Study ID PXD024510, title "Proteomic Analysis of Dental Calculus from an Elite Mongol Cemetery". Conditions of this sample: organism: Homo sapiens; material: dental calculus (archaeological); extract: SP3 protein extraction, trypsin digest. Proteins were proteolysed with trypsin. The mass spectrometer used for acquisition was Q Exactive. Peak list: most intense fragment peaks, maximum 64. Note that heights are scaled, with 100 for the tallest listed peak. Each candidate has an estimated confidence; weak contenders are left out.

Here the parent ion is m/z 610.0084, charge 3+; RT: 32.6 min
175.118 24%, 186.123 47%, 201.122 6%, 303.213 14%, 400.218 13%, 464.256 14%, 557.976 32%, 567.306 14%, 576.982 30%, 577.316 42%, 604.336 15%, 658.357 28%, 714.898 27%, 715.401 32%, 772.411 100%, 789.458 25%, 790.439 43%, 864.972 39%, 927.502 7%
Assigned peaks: 303.21 is y2 +RK; 790.44 is y7; 927.50 is y8 +H; 464.26 is y8^2; 658.36 is y11^2 +FIQ; 714.90 is y12^2 +L; 772.41 is y13^2 +D; 557.98 is y14^3 +K; 864.97 is y15^2 +G; 576.98 is y15^3; 400.22 is b4; 715.40 is y6-18; 604.34 is p-17^3; 186.12 is GK internal; 577.32 is y15^3 iso1
Putative IDs: {"VGKDLFIQHGLTTN(+0.98)RK": "90%"}
Modified residues: deamidation on N14; Molecular formula: C81H134N24O24; Monoisotopic mass: 1827.0003 Da; Mass error: +1.7 ppm; Matched intensity: 87%; Bonds covered: 8 of 15; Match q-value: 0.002